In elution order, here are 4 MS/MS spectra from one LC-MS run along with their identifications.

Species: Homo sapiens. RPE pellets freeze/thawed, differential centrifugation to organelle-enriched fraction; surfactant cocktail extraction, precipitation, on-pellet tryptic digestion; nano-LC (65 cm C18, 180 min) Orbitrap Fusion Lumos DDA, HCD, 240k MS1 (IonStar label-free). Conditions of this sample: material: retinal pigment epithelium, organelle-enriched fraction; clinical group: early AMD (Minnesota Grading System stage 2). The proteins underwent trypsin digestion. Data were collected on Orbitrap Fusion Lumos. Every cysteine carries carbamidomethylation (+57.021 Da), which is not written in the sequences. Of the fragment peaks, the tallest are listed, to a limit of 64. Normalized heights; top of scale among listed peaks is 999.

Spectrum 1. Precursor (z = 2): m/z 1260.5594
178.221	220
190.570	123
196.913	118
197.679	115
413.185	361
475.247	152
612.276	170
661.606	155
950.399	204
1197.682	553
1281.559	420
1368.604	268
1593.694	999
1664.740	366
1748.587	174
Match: SDLPWEGAAPQSPSFSGSEDSGSPK
Confidence in the match: strong
Could also be: nothing close
Ions assigned:
178.221	220	unassigned
190.570	123	unassigned
196.913	118	unassigned
197.679	115	unassigned
413.185	361	unassigned
475.247	152	y5
612.276	170	int PWEGAA
661.606	155	unassigned
950.399	204	y10
1197.682	553	unassigned
1281.559	420	y13
1368.604	268	y14
1593.694	999	y16
1664.740	366	y17
1748.587	174	unassigned

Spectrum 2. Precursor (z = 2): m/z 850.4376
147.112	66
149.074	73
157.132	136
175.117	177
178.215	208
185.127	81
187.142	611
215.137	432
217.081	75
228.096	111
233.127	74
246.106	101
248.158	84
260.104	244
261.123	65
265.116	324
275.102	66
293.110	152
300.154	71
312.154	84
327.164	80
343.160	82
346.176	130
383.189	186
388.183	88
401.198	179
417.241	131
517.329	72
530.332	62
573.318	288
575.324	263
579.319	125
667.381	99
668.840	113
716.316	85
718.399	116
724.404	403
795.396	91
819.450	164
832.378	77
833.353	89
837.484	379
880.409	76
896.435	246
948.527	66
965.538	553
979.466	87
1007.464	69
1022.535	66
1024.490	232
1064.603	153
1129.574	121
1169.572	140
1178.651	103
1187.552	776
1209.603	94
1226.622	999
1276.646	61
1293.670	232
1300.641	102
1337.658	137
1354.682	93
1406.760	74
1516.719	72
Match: TIMQPYFTSNGLVTK
Confidence in the match: very strong
Could also be: nothing close
Ions assigned:
147.112	66	y1
149.074	73	unassigned
157.132	136	unassigned
175.117	177	unassigned
178.215	208	unassigned
185.127	81	unassigned
187.142	611	a2
215.137	432	b2
217.081	75	unassigned
228.096	111	unassigned
233.127	74	unassigned
246.106	101	unassigned
248.158	84	y2
260.104	244	unassigned
261.123	65	unassigned
265.116	324	unassigned
275.102	66	unassigned
293.110	152	unassigned
300.154	71	unassigned
312.154	84	unassigned
327.164	80	unassigned
343.160	82	unassigned
346.176	130	b3
383.189	186	unassigned
388.183	88	unassigned
401.198	179	unassigned
417.241	131	unassigned
517.329	72	y5
530.332	62	unassigned
573.318	288	unassigned
575.324	263	unassigned
579.319	125	unassigned
667.381	99	unassigned
668.840	113	y12-H2O 2+
716.316	85	unassigned
718.399	116	y7
724.404	403	unassigned
795.396	91	unassigned
819.450	164	y8
832.378	77	unassigned
833.353	89	unassigned
837.484	379	unassigned
880.409	76	unassigned
896.435	246	unassigned
948.527	66	unassigned
965.538	553	unassigned
979.466	87	unassigned
1007.464	69	unassigned
1022.535	66	unassigned
1024.490	232	unassigned
1064.603	153	unassigned
1129.574	121	y10
1169.572	140	unassigned
1178.651	103	unassigned
1187.552	776	unassigned
1209.603	94	y11-NH3
1226.622	999	y11
1276.646	61	unassigned
1293.670	232	unassigned
1300.641	102	unassigned
1337.658	137	y12-NH3
1354.682	93	y12
1406.760	74	unassigned
1516.719	72	unassigned
Probably mixed in: EYLDNVQLGHILER/2 at m/z 849.94, with y1 175.12, b2 293.11, y3 417.24, y5 667.38, y6 724.40, y7 837.48, y8 965.54, y9 1064.60, y10 1178.65, y11 1293.67, y12 1406.76

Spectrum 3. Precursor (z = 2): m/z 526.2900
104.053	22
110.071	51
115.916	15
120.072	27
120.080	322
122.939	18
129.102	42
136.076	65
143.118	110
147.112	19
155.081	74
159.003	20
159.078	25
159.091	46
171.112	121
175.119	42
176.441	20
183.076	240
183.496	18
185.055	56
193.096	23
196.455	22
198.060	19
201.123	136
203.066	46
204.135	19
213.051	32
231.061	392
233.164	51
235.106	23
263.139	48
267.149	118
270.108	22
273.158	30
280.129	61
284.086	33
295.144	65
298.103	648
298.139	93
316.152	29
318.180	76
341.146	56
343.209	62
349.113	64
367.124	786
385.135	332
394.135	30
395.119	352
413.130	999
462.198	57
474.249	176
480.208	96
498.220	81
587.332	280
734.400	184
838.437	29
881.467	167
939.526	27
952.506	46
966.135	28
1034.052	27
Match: VAFFIMPAR
Confidence in the match: very strong
Could also be: nothing close
Ions assigned:
104.053	22	imm(M)
110.071	51	unassigned
115.916	15	unassigned
120.072	27	unassigned
120.080	322	imm(F)
122.939	18	unassigned
129.102	42	unassigned
136.076	65	unassigned
143.118	110	a2
147.112	19	unassigned
155.081	74	unassigned
159.003	20	unassigned
159.078	25	unassigned
159.091	46	unassigned
171.112	121	b2
175.119	42	y1
176.441	20	unassigned
183.076	240	unassigned
183.496	18	unassigned
185.055	56	unassigned
193.096	23	unassigned
196.455	22	unassigned
198.060	19	unassigned
201.123	136	unassigned
203.066	46	unassigned
204.135	19	unassigned
213.051	32	unassigned
231.061	392	unassigned
233.164	51	unassigned
235.106	23	unassigned
263.139	48	unassigned
267.149	118	unassigned
270.108	22	unassigned
273.158	30	unassigned
280.129	61	unassigned
284.086	33	unassigned
295.144	65	unassigned
298.103	648	unassigned
298.139	93	unassigned
316.152	29	unassigned
318.180	76	b3
341.146	56	unassigned
343.209	62	y3
349.113	64	unassigned
367.124	786	unassigned
385.135	332	unassigned
394.135	30	unassigned
395.119	352	unassigned
413.130	999	unassigned
462.198	57	unassigned
474.249	176	y4
480.208	96	unassigned
498.220	81	unassigned
587.332	280	y5
734.400	184	y6
838.437	29	unassigned
881.467	167	y7
939.526	27	unassigned
952.506	46	y8
966.135	28	unassigned
1034.052	27	unassigned

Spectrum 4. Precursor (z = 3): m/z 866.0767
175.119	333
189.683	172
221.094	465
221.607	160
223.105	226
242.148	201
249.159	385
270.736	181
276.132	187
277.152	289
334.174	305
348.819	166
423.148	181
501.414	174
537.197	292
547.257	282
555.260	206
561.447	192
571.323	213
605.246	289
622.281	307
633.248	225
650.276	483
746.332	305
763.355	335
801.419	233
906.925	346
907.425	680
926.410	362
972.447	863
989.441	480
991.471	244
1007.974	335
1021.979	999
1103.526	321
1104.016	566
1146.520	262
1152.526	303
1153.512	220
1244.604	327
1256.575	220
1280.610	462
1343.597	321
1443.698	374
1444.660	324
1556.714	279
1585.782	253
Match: YSGDNIIYKPPGHSAPDMVYLGAM
Confidence in the match: strong
Could also be: nothing close
Ions assigned:
175.119	333	unassigned
189.683	172	unassigned
221.094	465	y2
221.607	160	unassigned
223.105	226	a2
242.148	201	int LGA
249.159	385	unassigned
270.736	181	unassigned
276.132	187	unassigned
277.152	289	unassigned
334.174	305	int YLG
348.819	166	unassigned
423.148	181	b4
501.414	174	unassigned
537.197	292	b5
547.257	282	int PPGHSA
555.260	206	unassigned
561.447	192	unassigned
571.323	213	unassigned
605.246	289	unassigned
622.281	307	a6
633.248	225	b6-NH3
650.276	483	b6
746.332	305	b7-NH3
763.355	335	b7
801.419	233	unassigned
906.925	346	b17 2+
907.425	680	b17 2+ 13C
926.410	362	b8
972.447	863	b18 2+
989.441	480	unassigned
991.471	244	unassigned
1007.974	335	unassigned
1021.979	999	b19 2+
1103.526	321	b20 2+
1104.016	566	unassigned
1146.520	262	unassigned
1152.526	303	unassigned
1153.512	220	unassigned
1244.604	327	unassigned
1256.575	220	unassigned
1280.610	462	unassigned
1343.597	321	unassigned
1443.698	374	unassigned
1444.660	324	unassigned
1556.714	279	unassigned
1585.782	253	unassigned